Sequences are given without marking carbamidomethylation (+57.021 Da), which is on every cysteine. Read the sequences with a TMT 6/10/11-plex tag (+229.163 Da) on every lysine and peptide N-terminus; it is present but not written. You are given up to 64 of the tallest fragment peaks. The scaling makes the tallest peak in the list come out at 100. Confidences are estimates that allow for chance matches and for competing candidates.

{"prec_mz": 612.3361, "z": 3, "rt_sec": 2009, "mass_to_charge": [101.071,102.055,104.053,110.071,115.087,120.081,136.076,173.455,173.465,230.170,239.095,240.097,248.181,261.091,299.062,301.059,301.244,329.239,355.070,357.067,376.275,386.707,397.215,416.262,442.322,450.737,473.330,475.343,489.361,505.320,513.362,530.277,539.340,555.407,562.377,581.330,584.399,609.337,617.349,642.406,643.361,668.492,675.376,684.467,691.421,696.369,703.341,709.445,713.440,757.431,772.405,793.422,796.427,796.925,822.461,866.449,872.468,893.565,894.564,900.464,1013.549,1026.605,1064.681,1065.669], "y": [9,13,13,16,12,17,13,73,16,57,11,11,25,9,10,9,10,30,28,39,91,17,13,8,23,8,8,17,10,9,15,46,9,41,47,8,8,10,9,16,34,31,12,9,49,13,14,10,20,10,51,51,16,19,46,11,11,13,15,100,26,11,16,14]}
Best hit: ANDLEQIMESVK
How sure: confident
Other contenders: none close
Formula: C73[13C]8H137N17[15N]2O26S
Explained intensity: 42%
Backbone bonds with an ion: 9 of 11
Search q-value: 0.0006
Source protein: Centrosomal protein of 70 kDa (CEP70, Q8NHQ1)
Residues: 112-123
Protein's organism: Homo sapiens
Measured neutral mass: 1833.986 Da
Peak annotations: 101.071 = immonium Q, 102.055 = immonium E, 104.053 = immonium M, 230.170 = whole tag, 376.275 = y1, 475.343 = y2, 530.277 = b3, 562.377 = y3, 643.361 = b4, 691.421 = y4, 772.405 = b5, 822.461 = y5, 872.468 = a6, 900.464 = b6, 1013.549 = b7

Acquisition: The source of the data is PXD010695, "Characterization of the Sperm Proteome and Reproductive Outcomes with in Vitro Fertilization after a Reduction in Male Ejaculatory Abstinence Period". The material is from Homo sapiens. Recorded for this sample: material: sperm from semen; clinical group: normal. Digested with trypsin. Fragmentation was carried out by HCD, with Orbitrap Fusion as the instrument.